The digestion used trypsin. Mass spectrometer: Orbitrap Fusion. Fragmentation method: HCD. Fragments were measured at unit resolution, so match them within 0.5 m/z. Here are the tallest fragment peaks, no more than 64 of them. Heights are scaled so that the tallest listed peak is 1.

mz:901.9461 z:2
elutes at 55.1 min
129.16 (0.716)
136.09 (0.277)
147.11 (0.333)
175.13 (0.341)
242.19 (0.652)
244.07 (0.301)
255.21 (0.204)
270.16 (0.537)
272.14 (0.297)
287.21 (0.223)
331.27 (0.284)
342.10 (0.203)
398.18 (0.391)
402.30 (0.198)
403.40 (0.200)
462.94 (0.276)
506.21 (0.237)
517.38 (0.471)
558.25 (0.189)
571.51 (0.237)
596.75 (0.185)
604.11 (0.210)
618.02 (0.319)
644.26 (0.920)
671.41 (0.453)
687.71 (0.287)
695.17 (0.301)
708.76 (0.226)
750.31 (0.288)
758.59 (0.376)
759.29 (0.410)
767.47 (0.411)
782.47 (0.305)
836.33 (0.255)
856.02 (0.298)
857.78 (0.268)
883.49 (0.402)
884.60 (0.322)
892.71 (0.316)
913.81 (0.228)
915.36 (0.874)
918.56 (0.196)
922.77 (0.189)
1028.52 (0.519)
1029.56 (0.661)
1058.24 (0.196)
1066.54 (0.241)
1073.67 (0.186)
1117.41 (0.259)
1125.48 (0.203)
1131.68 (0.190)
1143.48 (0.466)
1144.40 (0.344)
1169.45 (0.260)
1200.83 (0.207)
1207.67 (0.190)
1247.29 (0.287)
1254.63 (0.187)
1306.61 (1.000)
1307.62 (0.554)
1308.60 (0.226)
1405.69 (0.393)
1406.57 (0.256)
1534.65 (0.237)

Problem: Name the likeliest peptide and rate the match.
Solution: GVIQVYDLGVDGHGMSR - 99%

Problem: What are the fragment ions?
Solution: y12 (1306.61) | y6 (644.26) | y9 (915.36) | a2 (129.16) | a3 (242.19) | y12 iso1 (1307.62) | b3 (270.16) | y10 (1028.52) | y11 (1143.48) | y14++ (767.47) | y7 (759.29) | y13 (1405.69) | b4 (398.18) | y11 iso1 (1144.40) | y1 (175.13) | precursor-H2O++ (892.71) | immonium Y (136.09) | y13 iso1 (1406.57) | y11-H2O (1125.48)